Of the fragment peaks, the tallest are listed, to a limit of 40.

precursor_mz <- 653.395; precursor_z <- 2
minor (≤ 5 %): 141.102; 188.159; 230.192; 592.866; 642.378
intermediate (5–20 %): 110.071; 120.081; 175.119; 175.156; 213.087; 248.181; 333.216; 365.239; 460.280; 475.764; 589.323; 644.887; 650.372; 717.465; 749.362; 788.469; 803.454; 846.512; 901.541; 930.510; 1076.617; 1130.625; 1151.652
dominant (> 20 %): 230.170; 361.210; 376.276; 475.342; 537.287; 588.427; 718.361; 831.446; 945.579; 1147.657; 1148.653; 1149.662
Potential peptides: {"(+229.16)-MVEEIVK(+229.16)": 0.99}
Mods: a TMT 6/10/11-plex tag on the N-terminus and a TMT 6/10/11-plex tag on K7 | Matched intensity: 60% | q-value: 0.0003 | Order not fixed by the main ion series: none
Fragment assignments: intact tag = 230.170, y1 = 376.276, b1 = 361.210, b4 = 718.361, b5 = 831.446, y2 = 475.342, y6 = 945.579, y3 = 588.427, y5 = 846.512, b2 = 460.280, y4 = 717.465, b6 = 930.510, b3 = 589.323, a1 = 333.216, a5 = 803.454, p-NH3²⁺ = 644.887

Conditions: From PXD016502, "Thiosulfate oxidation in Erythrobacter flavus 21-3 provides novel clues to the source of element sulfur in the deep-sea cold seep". The origin of the sample is Qipengyuania flava. Cells lysed in 8 M urea with sonication, reduced, alkylated and digested with trypsin; TMT labelled; high-pH reversed-phase fractionation into 18 fractions; nanoLC-MS/MS on a Q Exactive Plus with an EASY-nLC 1000. Recorded for this sample: strain: 21-3; genome: CP032228; material: cells; genotype: wild type; medium: 2216E marine broth in artificial seawater. The protein sample was treated with trypsin for digestion. Spectra were recorded on Q Exactive Plus using HCD fragmentation.